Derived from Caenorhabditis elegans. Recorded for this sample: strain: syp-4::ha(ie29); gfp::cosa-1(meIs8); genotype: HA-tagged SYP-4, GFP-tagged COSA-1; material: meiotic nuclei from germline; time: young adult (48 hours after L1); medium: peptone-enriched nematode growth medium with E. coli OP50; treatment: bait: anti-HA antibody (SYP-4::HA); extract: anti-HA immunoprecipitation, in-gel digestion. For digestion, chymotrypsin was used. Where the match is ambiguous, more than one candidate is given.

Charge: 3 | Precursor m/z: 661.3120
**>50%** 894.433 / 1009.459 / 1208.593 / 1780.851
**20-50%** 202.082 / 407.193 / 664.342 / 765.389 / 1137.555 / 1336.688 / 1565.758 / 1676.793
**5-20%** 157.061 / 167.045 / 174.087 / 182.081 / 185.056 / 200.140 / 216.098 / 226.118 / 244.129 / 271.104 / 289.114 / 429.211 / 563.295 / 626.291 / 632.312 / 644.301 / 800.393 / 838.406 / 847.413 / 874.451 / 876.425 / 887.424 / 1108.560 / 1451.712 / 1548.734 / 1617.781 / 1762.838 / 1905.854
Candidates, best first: {"SNSQNDKAKDETTRPQY": "99%"}
Chemical formula: C80H128N26O33
Theoretical neutral mass: 1980.9137 Da
Matched intensity: 89%
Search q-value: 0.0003
Protein: Striatin N-terminal domain-containing protein (cash-1, A0A486WY88)
Taxon: Caenorhabditis elegans
Observed mass: 1980.914 Da
Order not fixed by the main ion series: S1-N2, P15-Q16
Peak labels:
- y1, 182.081
- y3, 407.193
- y4, 563.295
- y5, 664.342
- y6, 765.389
- y7, 894.433
- y8, 1009.459
- y9, 1137.555
- y10, 1208.593
- y11, 1336.688
- y12, 1451.712
- y13, 1565.758
- y14 2+, 847.413
- y15, 1780.851
- b2, 202.082
- b3, 289.114
- y7-H2O, 876.425
- y13-NH3, 1548.734
- y14-NH3, 1676.793
- y14-H2O 2+, 838.406
- y15-H2O, 1762.838
- b2-NH3, 185.056
- b3-H2O, 271.104
- a2, 174.087
- KA internal, 200.140
- SQ internal, 216.098
- PQ internal, 226.118
- DK internal, 244.129
- NDKA internal, 429.211